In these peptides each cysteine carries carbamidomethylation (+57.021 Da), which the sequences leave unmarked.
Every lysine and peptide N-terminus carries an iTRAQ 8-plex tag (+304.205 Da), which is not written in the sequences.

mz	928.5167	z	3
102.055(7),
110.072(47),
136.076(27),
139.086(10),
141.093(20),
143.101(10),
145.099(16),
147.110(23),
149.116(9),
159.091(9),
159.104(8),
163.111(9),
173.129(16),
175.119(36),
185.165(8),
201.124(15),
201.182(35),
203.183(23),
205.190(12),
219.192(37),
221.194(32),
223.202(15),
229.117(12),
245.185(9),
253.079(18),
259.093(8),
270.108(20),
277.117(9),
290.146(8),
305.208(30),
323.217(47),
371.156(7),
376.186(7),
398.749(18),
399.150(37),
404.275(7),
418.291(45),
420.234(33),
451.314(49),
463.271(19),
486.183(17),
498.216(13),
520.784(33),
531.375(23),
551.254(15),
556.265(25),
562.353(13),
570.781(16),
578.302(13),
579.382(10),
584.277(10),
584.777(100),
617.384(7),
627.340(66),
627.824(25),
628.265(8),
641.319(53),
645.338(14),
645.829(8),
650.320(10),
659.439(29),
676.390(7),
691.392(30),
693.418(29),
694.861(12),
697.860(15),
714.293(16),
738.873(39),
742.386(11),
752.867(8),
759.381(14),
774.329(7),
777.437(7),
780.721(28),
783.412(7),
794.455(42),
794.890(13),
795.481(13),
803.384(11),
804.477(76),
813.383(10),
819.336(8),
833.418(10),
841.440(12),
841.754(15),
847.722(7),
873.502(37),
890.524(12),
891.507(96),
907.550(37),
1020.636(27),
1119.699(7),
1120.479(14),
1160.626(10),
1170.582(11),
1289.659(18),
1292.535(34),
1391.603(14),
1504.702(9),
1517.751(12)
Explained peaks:
m/z 451.314: y1 +K
m/z 579.382: y2 +Q
m/z 693.418: y3 +N
m/z 794.455: y4 +T
m/z 907.550: y5 +I
m/z 1020.636: y6 +I
m/z 1119.699: y7 +V
m/z 420.234: b1 +D
m/z 578.302: b3 +GT
m/z 691.392: b4 +I
m/z 804.477: b5 +L
m/z 891.507: b6 +S
m/z 1160.626: b9 +PGD
m/z 1289.659: b10 +E
m/z 1517.751: b12 +VE
m/z 562.353: y2-NH3
m/z 676.390: y3-NH3
m/z 777.437: y4-NH3
m/z 890.524: y5-NH3
m/z 873.502: b6-H2O
m/z 270.108: int PGD
m/z 376.186: int VEF
m/z 399.150: int PGDE
m/z 498.216: int PGDEV
m/z 102.055: imm E
First choice: DGTILSPGDEVEFVIITNQK
Probability: 99%
Calculated mass: 2782.5214 Da | Error: +2.5 ppm | Explained intensity: 31%

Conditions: Organism(s): Penaeus vannamei. Conditions of this sample: material: hepatopancreas; treatment: white spot syndrome virus infection; time: 12 h post infection. Cleavage enzyme: trypsin. Source instrument: Q Exactive HF.